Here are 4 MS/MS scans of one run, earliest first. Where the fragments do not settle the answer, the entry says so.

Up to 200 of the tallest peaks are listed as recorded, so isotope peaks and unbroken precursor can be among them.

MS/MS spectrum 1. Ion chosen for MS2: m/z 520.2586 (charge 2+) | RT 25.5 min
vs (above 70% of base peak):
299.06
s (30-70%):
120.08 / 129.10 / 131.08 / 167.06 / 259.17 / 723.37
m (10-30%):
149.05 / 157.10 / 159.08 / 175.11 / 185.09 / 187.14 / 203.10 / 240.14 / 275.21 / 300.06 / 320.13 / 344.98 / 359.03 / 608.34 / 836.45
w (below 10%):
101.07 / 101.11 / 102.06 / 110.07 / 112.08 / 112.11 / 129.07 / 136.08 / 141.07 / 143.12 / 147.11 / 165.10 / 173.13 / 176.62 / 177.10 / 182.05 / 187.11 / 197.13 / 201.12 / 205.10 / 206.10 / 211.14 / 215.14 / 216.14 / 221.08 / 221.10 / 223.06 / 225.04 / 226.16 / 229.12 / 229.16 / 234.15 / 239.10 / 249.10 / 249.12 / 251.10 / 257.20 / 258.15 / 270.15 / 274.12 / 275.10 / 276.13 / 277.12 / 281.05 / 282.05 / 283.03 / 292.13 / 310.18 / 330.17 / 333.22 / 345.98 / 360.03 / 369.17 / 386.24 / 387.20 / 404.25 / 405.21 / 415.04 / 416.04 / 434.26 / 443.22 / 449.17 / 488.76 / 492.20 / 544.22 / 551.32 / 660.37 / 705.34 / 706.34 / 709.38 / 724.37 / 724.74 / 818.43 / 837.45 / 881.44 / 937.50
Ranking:
- SAGDFQTVSK: 0.90
Theoretical neutral mass: 1038.4982 Da; Share of listed intensity explained: 20%; Bonds covered: 6 of 9; Source protein: RNA methyltransferase, TrmH family, group 3 (HMPREF9195_01614, A0AA87NQ40); Protein positions: 187-196
Peak labels: 147.11 y1 +K | 234.15 y2 +S | 333.22 y3 +V | 434.26 y4 +T | 709.38 y6 +FQ | 881.44 y8 +GD | 159.08 b2 +SA | 129.10 y1-H2O | 216.14 y2-H2O | 141.07 b2-H2O | 131.08 a2 | 101.07 imm. Q | 101.11 imm. K | 120.08 imm. F
Likely also present: TTIDGFEKK, 2+, precursor 519.78. Ions: 203.10 b2 | 275.21 y2 | 404.25 y3 | 551.32 y4 | 608.34 y5 | 723.37 y6 | 836.45 y7 | 937.50 y8

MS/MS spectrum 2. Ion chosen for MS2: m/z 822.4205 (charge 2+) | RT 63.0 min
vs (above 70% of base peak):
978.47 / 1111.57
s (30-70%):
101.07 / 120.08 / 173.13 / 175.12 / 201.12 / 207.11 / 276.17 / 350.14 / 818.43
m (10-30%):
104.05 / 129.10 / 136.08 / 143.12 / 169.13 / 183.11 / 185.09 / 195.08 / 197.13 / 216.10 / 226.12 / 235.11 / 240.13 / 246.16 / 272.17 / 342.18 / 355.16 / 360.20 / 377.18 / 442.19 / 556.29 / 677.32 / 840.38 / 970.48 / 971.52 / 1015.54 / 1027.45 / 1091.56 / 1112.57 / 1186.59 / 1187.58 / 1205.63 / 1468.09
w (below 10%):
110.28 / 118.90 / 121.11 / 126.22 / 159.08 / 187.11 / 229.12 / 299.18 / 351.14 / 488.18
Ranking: no peptide assigned

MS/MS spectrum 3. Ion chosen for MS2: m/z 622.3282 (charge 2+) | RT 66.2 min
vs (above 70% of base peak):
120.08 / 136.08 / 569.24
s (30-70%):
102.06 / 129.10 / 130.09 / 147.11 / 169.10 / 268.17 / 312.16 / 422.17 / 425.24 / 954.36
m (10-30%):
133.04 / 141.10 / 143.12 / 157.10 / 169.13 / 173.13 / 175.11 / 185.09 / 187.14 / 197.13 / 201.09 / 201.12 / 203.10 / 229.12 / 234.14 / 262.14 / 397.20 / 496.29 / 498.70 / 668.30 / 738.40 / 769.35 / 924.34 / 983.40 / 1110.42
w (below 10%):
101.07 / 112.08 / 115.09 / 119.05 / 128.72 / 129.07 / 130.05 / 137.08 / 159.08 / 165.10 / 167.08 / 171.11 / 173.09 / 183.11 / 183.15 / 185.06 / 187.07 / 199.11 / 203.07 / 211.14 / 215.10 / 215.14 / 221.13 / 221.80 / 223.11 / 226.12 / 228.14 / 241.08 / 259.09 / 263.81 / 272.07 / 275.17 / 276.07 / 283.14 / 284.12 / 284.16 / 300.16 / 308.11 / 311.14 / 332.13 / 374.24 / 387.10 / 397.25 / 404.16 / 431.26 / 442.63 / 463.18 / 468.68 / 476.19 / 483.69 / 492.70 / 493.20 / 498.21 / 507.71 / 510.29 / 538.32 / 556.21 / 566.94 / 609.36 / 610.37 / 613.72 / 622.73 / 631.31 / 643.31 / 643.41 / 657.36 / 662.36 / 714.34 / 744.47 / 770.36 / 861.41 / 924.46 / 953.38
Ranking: unknown
A peptide near this m/z would explain some peaks: IPVDIAEEGATTVFC[Carbamidomethyl]DK, 3+, precursor 622.31. Ions: 147.11 y1 | 211.14 b2 | 262.14 y2 | 422.17 y3 | 425.24 b4 | 538.32 b5 | 569.24 y4 | 609.36 b6 | 738.40 b7 | 769.35 y6

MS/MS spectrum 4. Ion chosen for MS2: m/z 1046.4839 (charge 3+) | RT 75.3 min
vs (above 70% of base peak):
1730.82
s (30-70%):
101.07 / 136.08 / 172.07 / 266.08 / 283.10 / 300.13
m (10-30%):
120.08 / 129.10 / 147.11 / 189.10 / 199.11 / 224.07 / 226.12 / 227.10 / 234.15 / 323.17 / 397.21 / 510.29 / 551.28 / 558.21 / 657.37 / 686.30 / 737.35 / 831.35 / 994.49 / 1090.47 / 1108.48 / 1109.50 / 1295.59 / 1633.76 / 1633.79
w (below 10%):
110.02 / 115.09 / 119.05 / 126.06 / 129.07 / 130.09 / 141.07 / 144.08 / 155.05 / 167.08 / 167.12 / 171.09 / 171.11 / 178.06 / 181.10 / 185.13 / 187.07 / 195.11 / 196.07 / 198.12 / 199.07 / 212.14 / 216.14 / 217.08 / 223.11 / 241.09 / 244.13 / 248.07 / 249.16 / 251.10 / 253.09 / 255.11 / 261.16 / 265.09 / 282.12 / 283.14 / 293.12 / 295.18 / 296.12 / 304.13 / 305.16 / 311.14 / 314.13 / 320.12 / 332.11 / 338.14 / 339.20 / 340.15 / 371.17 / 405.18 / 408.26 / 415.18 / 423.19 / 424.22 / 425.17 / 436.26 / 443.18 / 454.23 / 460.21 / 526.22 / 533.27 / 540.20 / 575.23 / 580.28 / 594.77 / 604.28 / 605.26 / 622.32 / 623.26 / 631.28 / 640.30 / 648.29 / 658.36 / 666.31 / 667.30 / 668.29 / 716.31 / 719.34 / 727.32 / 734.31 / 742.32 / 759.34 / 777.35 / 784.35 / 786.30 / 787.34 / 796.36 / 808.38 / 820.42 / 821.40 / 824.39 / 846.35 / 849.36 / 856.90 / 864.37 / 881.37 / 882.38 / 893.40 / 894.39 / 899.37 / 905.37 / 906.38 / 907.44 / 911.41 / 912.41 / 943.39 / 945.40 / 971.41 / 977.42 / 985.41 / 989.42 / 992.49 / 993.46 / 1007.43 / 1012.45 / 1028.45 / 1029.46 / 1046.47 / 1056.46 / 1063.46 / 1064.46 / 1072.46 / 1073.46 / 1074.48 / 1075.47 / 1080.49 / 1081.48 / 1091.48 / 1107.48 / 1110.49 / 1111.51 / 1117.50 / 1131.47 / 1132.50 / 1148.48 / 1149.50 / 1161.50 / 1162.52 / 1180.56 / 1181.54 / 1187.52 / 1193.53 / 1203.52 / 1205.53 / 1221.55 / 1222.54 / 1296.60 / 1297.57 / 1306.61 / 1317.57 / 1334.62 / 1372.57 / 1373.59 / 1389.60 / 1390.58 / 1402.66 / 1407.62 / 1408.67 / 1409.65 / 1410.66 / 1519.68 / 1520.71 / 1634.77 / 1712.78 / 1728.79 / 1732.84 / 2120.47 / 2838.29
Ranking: unidentified

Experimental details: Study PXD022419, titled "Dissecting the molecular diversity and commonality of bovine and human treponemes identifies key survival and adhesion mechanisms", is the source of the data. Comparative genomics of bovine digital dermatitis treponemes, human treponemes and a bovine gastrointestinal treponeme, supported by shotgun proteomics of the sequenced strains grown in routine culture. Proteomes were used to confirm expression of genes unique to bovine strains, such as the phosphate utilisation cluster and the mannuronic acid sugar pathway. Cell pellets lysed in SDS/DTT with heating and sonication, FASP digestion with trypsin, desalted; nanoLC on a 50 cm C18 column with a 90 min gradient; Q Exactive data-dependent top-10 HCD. Recorded for this sample: organism: Treponema sp. T19; material: cell pellet. Peptides were generated by digestion with trypsin. Acquisition instrument: Q Exactive.